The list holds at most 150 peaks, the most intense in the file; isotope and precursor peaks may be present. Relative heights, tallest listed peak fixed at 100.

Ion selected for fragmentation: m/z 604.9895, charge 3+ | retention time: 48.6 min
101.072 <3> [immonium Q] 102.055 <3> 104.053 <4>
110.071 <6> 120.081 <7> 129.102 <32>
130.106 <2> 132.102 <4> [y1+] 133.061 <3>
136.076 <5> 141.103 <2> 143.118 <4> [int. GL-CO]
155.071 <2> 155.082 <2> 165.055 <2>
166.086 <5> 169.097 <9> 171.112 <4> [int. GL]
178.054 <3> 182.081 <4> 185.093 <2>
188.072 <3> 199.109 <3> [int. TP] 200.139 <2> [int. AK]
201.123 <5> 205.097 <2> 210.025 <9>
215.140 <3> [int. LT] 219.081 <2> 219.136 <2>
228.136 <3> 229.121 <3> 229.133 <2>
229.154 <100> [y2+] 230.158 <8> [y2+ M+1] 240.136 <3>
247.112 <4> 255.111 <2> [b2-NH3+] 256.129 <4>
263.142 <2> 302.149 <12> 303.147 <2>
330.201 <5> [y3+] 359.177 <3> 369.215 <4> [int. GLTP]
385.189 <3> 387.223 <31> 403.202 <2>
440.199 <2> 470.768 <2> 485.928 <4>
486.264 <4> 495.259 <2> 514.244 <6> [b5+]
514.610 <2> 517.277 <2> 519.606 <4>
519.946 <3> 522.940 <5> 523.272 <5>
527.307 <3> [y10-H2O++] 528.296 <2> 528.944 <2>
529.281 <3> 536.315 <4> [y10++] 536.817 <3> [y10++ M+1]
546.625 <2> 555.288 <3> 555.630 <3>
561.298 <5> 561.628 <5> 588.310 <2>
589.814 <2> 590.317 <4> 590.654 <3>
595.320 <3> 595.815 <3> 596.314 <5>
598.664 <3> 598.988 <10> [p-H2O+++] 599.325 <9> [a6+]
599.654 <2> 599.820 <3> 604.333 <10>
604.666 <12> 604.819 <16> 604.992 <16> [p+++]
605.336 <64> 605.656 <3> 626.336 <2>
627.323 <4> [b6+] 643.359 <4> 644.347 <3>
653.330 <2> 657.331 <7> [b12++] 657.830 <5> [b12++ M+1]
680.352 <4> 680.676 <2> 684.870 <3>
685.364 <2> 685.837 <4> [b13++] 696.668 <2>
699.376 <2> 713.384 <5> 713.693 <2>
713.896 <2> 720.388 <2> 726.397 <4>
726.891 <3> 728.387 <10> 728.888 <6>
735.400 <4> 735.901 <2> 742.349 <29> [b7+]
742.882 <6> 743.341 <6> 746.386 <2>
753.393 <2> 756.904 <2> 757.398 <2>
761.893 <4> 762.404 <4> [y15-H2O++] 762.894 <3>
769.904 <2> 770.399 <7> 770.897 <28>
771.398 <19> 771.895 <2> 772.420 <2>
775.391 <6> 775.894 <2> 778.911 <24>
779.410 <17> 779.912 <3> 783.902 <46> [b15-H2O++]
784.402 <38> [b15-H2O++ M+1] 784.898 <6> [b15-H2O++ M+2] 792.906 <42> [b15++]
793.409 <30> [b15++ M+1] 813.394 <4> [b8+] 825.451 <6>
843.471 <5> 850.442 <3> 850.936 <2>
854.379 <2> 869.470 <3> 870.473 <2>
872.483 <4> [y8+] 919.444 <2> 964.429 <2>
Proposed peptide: DRGGQIDAKTRDGLTPL, 0.99
Mods: none
Explained intensity: 41%
Backbone bonds with an ion: 10 of 16
Protein: Ankyrin-2 (ANK2, Q01484)
Organism: Homo sapiens
Order not fixed by the main ion series: D1-Q5, T10-D12

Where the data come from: The sample analysed here came from Homo sapiens. Peptides were generated by digestion with chymotrypsin. The mass spectrometer used was Q Exactive Plus, with HCD as the fragmentation method.